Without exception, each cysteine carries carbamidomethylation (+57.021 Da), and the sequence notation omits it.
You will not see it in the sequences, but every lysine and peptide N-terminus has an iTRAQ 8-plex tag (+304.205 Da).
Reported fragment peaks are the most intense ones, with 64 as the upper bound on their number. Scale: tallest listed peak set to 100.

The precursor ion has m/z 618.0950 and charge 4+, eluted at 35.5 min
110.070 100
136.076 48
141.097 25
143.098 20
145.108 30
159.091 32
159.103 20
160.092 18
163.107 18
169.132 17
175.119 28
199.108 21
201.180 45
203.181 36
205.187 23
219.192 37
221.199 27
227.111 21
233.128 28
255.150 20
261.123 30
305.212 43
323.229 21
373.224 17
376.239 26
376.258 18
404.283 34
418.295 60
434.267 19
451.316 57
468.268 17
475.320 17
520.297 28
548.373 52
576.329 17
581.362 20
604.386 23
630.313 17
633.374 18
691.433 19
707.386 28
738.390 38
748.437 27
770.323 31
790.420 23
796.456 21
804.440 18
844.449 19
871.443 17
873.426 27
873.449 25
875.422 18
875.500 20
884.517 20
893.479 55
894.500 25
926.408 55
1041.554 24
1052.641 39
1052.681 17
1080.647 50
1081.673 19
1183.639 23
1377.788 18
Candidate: AAPRPSPVPEAAQPYLFTPR
Conf.: 90%
Modified residues: only the fixed ones | Theoretical neutral mass: 2468.3483 Da | Precursor error: +1.1 ppm | Intensity explained: 19% | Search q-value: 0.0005
Peak annotations: 136.076 immonium Y | 175.119 y1 | 255.150 y2-NH3 | 305.212 cleaved tag | 373.224 y3 | 520.297 y4 | 633.374 y5 | 884.517 b6 | 893.479 y7 | 1080.647 b8 | 1377.788 b11

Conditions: The biological material was derived from Felis catus. Conditions of this sample: time: 7 days post-infection. Protease: trypsin. Note that the instrument was TripleTOF 5600.